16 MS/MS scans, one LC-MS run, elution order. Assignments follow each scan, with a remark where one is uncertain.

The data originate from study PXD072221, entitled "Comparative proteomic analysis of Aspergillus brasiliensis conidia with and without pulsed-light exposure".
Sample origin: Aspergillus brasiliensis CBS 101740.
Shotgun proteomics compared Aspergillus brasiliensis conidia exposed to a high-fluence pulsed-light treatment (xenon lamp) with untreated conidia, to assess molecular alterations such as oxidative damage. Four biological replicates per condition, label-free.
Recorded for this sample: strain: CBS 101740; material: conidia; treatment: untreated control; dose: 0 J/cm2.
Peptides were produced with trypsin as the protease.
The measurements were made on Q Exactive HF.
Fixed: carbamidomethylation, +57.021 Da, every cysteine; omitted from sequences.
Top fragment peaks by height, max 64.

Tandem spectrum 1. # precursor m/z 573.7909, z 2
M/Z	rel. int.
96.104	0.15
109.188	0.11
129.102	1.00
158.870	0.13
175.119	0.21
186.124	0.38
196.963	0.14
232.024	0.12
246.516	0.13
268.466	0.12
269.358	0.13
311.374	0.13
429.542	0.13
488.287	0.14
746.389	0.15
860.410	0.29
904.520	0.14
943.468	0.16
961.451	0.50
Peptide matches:
  GKTDEQALER 0.90
Peaks accounted for:
| m/z | ion |
|---|---|
| 175.119 | y1 |
| 488.287 | y4 |
| 860.410 | y7 |
| 961.451 | y8 |
| 186.124 | b2 |

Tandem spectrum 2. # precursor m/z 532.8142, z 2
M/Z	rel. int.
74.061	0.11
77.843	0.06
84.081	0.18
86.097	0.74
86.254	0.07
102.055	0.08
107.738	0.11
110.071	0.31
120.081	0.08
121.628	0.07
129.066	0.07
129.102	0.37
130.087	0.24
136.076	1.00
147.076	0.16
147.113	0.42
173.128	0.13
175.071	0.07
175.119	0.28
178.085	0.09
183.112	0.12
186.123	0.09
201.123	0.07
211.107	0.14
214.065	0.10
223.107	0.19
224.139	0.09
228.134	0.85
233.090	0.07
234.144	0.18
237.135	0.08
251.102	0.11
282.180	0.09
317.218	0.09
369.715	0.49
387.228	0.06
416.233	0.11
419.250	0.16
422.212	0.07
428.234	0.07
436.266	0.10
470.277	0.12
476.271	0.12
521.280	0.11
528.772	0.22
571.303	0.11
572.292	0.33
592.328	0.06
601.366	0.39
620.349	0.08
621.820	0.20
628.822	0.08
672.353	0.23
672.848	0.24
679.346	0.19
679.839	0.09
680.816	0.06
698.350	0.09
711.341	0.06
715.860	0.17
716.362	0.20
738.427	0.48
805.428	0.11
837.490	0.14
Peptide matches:
  LNVHGVQGLK 0.99
Peaks accounted for:
| m/z | ion |
|---|---|
| 147.113 | y1 |
| 317.218 | y3 |
| 601.366 | y6 |
| 738.427 | y7 |
| 369.715 | y7++ |
| 837.490 | y8 |
| 419.250 | y8++ |
| 476.271 | y9++ |
| 228.134 | b2 |
| 521.280 | b5 |
| 620.349 | b6 |
| 805.428 | b8 |
| 129.102 | y1-H2O |
| 130.087 | y1-NH3 |
| 211.107 | b2-NH3 |
| 237.135 | VH internal |
| 422.212 | HGVQ internal |
| 84.081 | immonium K-NH3 |
| 86.097 | immonium L/I |
| 110.071 | immonium H |

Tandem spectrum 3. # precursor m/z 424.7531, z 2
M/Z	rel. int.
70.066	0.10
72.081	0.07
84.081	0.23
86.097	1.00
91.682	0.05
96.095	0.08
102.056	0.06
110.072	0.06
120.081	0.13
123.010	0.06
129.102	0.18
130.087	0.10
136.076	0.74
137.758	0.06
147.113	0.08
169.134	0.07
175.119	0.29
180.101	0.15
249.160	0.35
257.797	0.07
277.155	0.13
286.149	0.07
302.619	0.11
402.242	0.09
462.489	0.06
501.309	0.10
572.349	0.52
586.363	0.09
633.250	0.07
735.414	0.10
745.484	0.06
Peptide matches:
  IYAVVQR 0.99
Peaks accounted for:
| m/z | ion |
|---|---|
| 175.119 | y1 |
| 402.242 | y3 |
| 501.309 | y4 |
| 572.349 | y5 |
| 735.414 | y6 |
| 277.155 | b2 |
| 286.149 | y2-NH3 |
| 249.160 | a2 |
| 72.081 | immonium V |
| 86.097 | immonium L/I |
| 136.076 | immonium Y |

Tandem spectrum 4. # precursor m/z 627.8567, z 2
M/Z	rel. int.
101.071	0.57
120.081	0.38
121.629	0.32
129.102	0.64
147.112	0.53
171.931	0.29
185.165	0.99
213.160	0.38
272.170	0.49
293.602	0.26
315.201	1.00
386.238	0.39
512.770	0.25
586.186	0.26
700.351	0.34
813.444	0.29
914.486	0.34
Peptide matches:
  LVQTLANEAPAK 0.99
Peaks accounted for:
| m/z | ion |
|---|---|
| 147.112 | y1 |
| 315.201 | y3 |
| 386.238 | y4 |
| 813.444 | y8 |
| 914.486 | y9 |
| 213.160 | b2 |
| 129.102 | y1-H2O |
| 512.770 | y10-H2O++ |
| 185.165 | a2 |
| 101.071 | immonium Q |

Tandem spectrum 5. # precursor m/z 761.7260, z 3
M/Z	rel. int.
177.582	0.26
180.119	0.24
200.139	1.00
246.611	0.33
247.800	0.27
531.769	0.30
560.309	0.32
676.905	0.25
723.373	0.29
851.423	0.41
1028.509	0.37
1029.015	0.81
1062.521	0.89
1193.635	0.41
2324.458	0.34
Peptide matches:
  NINSTHRVEGIPNQYGLSGAR 0.90
Peaks accounted for:
| m/z | ion |
|---|---|
| 560.309 | y6 |
| 723.373 | y7 |
| 851.423 | y8 |
| 1062.521 | y10 |
| 531.769 | y10++ |
| 1028.509 | y19++ |
| 200.139 | a2 |
| 1029.015 | y19++ M+1 |

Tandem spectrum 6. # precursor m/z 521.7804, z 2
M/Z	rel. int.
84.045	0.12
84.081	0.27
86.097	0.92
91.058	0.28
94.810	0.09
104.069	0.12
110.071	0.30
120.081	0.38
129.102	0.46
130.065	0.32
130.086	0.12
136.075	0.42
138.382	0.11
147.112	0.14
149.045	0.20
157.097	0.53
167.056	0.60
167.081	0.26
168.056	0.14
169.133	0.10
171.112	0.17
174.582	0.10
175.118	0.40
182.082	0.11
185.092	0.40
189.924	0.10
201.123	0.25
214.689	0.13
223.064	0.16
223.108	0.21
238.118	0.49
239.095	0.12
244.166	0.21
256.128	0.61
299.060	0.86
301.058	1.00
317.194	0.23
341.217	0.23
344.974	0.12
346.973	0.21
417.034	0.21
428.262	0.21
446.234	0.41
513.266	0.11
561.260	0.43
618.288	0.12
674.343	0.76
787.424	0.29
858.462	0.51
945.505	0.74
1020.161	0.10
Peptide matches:
  PSALLDEAAR 0.99
Peaks accounted for:
| m/z | ion |
|---|---|
| 175.118 | y1 |
| 317.194 | y3 |
| 446.234 | y4 |
| 561.260 | y5 |
| 674.343 | y6 |
| 787.424 | y7 |
| 858.462 | y8 |
| 945.505 | y9 |
| 185.092 | b2 |
| 256.128 | b3 |
| 167.081 | b2-H2O |
| 238.118 | b3-H2O |
| 157.097 | a2 |
| 513.266 | precursor-NH3++ |
| 84.045 | immonium E-H2O |
| 86.097 | immonium L/I |

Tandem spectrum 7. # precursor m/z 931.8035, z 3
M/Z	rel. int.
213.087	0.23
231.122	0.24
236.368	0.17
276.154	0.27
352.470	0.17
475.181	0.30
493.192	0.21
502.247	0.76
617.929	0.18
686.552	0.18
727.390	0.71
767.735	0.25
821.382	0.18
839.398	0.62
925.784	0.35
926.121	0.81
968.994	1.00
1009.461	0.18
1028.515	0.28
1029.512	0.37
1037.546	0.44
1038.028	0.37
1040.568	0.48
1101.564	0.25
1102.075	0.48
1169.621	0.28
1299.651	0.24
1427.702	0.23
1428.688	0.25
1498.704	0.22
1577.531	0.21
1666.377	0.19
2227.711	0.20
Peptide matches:
  ETFDVKHPVELAEEEANKPKPEEK 0.90
Peaks accounted for:
| m/z | ion |
|---|---|
| 276.154 | y2 |
| 502.247 | y4 |
| 727.390 | y6 |
| 1040.568 | y9 |
| 1169.621 | y10 |
| 1427.702 | y12 |
| 968.994 | y17++ |
| 1037.546 | y18++ |
| 1101.564 | y19++ |
| 493.192 | b4 |
| 1028.515 | y18-H2O++ |
| 213.087 | b2-H2O |
| 475.181 | b4-H2O |
| 839.398 | b7-H2O |
| 925.784 | precursor-H2O+++ |
| 926.121 | precursor-NH3+++ |
| 1102.075 | y19++ M+1 |

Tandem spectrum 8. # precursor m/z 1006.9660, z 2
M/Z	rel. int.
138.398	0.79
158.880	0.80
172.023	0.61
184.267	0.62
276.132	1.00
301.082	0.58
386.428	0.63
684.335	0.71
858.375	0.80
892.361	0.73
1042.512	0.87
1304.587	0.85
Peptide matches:
  AAFQYQFDALREHCEK 0.60
Peaks accounted for:
| m/z | ion |
|---|---|
| 858.375 | y6 |
| 1042.512 | y8 |
| 1304.587 | y10 |

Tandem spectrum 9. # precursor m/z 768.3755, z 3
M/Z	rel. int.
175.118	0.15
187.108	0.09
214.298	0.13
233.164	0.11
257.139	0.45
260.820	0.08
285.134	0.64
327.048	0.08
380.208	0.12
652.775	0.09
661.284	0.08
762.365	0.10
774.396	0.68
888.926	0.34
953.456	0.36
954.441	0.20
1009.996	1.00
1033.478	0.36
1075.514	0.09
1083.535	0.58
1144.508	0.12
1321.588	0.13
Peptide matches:
  HFIEGGDYGNREENINGLIR 0.90
Peaks accounted for:
| m/z | ion |
|---|---|
| 175.118 | y1 |
| 774.396 | y13++ |
| 888.926 | y16++ |
| 953.456 | y17++ |
| 1009.996 | y18++ |
| 1083.535 | y19++ |
| 285.134 | b2 |
| 380.208 | b3-H2O |
| 257.139 | a2 |
| 762.365 | precursor-H2O+++ |

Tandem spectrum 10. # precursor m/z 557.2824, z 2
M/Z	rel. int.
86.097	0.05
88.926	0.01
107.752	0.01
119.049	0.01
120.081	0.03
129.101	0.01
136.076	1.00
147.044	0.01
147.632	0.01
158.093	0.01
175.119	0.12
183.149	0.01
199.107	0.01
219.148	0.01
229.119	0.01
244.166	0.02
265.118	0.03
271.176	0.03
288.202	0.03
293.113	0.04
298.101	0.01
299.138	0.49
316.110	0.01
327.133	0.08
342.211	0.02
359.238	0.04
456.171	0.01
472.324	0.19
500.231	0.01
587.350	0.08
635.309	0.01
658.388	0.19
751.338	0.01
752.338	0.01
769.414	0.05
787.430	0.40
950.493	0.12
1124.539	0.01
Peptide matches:
  YYEADLALR 0.99
Peaks accounted for:
| m/z | ion |
|---|---|
| 175.119 | y1 |
| 288.202 | y2 |
| 359.238 | y3 |
| 472.324 | y4 |
| 587.350 | y5 |
| 658.388 | y6 |
| 787.430 | y7 |
| 950.493 | y8 |
| 327.133 | b2 |
| 456.171 | b3 |
| 158.093 | y1-NH3 |
| 271.176 | y2-NH3 |
| 342.211 | y3-NH3 |
| 769.414 | y7-H2O |
| 299.138 | a2 |
| 229.119 | DL internal |
| 265.118 | YE-CO internal |
| 293.113 | YE internal |
| 86.097 | immonium L/I |
| 136.076 | immonium Y |

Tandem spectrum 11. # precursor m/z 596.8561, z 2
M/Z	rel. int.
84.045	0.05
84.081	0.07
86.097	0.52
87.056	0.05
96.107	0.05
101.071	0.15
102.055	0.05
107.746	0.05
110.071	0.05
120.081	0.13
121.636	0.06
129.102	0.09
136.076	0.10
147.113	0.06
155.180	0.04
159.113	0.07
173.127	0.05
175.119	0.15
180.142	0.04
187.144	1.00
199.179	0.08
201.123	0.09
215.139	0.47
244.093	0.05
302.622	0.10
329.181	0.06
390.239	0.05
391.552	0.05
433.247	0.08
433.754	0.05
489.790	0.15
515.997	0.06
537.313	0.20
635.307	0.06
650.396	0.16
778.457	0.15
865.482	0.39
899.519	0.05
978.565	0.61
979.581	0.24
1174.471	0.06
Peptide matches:
  TILSQIFSKR 0.99
Peaks accounted for:
| m/z | ion |
|---|---|
| 175.119 | y1 |
| 390.239 | y3 |
| 537.313 | y4 |
| 650.396 | y5 |
| 778.457 | y6 |
| 865.482 | y7 |
| 433.247 | y7++ |
| 978.565 | y8 |
| 489.790 | y8++ |
| 215.139 | b2 |
| 187.144 | a2 |
| 173.127 | LS-CO internal |
| 201.123 | LS internal |
| 329.181 | LSQ internal |
| 84.045 | immonium Q-NH3 |
| 84.081 | immonium K-NH3 |
| 86.097 | immonium L/I |
| 101.071 | immonium Q |
| 120.081 | immonium F |

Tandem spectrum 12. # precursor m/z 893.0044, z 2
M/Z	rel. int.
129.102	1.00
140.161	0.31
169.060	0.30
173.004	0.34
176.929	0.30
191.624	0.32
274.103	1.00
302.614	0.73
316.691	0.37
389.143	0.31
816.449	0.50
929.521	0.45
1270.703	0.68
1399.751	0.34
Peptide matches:
  TGDIKDLIILEEGGIAK 0.90
Peaks accounted for:
| m/z | ion |
|---|---|
| 816.449 | y8 |
| 929.521 | y9 |
| 1270.703 | y12 |
| 274.103 | b3 |
| 129.102 | y1-H2O |

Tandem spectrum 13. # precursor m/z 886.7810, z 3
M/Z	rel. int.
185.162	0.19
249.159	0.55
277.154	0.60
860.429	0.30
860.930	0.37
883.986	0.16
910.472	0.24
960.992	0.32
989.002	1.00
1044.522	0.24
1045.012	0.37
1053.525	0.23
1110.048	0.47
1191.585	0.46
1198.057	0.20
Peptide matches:
  YLYNQGTVSETILDCINTELRR 0.60
Peaks accounted for:
| m/z | ion |
|---|---|
| 860.429 | y14++ |
| 989.002 | y17++ |
| 1110.048 | y19++ |
| 1191.585 | y20++ |
| 277.154 | b2 |
| 1044.522 | y8-NH3 |
| 249.159 | a2 |
| 860.930 | y14++ M+1 |

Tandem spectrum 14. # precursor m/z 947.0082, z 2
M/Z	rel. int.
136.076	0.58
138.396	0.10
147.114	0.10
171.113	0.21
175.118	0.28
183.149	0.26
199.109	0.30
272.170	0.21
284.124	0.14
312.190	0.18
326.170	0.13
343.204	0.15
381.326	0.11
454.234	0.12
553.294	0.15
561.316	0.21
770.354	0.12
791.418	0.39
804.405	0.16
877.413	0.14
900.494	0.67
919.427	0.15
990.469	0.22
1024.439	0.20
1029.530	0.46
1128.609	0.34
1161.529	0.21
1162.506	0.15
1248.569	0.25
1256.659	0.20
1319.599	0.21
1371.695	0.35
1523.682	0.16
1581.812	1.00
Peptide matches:
  TPIPIDQVEPWTEIVR 0.99
Peaks accounted for:
| m/z | ion |
|---|---|
| 175.118 | y1 |
| 900.494 | y7 |
| 1029.530 | y8 |
| 1128.609 | y9 |
| 1256.659 | y10 |
| 1371.695 | y11 |
| 1581.812 | y13 |
| 791.418 | y13++ |
| 199.109 | b2 |
| 312.190 | b3 |
| 171.113 | a2 |
| 326.170 | PID internal |
| 553.294 | PIDQV internal |

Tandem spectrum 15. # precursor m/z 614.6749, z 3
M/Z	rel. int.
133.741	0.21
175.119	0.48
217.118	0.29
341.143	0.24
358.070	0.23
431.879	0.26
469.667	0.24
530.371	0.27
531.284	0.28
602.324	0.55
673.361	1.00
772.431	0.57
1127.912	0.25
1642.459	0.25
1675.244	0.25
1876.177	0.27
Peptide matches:
  ETQLFPIAGLVAAELNR 0.90
Peaks accounted for:
| m/z | ion |
|---|---|
| 175.119 | y1 |
| 531.284 | y4 |
| 602.324 | y5 |
| 673.361 | y6 |
| 772.431 | y7 |
| 341.143 | b3-H2O |

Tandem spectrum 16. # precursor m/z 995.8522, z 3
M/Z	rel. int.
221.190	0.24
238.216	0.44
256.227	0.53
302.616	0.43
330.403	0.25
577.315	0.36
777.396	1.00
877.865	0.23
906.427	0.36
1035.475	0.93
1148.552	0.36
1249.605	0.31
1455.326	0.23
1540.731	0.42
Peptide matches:
  SITQLLFETSLLVSGFTIEEPASFAER 0.60
Peaks accounted for:
| m/z | ion |
|---|---|
| 777.396 | y7 |
| 906.427 | y8 |
| 1035.475 | y9 |
| 1148.552 | y10 |
| 1249.605 | y11 |
| 1540.731 | y14 |